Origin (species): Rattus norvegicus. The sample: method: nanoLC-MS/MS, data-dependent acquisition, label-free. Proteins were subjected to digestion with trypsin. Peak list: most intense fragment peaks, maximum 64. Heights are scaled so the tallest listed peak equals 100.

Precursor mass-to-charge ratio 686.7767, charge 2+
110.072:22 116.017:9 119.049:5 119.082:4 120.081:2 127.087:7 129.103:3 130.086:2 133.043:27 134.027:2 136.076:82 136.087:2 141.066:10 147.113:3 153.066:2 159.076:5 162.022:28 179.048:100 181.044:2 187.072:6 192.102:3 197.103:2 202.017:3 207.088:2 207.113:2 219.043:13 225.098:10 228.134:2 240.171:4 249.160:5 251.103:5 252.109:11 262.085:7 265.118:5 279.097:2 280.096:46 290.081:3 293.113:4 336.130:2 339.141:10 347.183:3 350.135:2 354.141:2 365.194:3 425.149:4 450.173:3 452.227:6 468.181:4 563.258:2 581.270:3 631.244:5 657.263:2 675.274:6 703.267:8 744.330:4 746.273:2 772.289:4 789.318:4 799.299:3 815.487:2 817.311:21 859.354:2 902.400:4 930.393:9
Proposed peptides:
  ADYESHNLYTC(+57.02) - 99%
Modified residues: carbamidomethylation on C11
Molecular formula: C58H81N15O22S
Backbone bonds with an ion: 7 of 10
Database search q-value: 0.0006
Cleavage: one end was not made by the enzyme
What each peak is: 110.07 is imm H; 133.04 is imm C(cam); 136.08 is imm Y; 159.08 is a2; 179.05 is y1; 187.07 is b2; 197.10 is int(SH-CO); 207.09 is int(SH-H2O); 225.10 is int(SH); 228.13 is int(NL); 251.10 is int(DY-CO); 252.11 is int(HN); 262.09 is y2-H2O; 265.12 is int(YT); 279.10 is int(DY); 280.10 is y2; 293.11 is int(YE); 336.13 is int(ESH-H2O); 339.14 is int(SHN); 350.14 is b3; 354.14 is int(ESH); 365.19 is int(HNL); 425.15 is y3-H2O; 452.23 is int(SHNL); 468.18 is int(ESHN); 675.27 is a6; 703.27 is b6; 789.32 is a7; 799.30 is b7-H2O; 817.31 is b7; 902.40 is a8; 930.39 is b8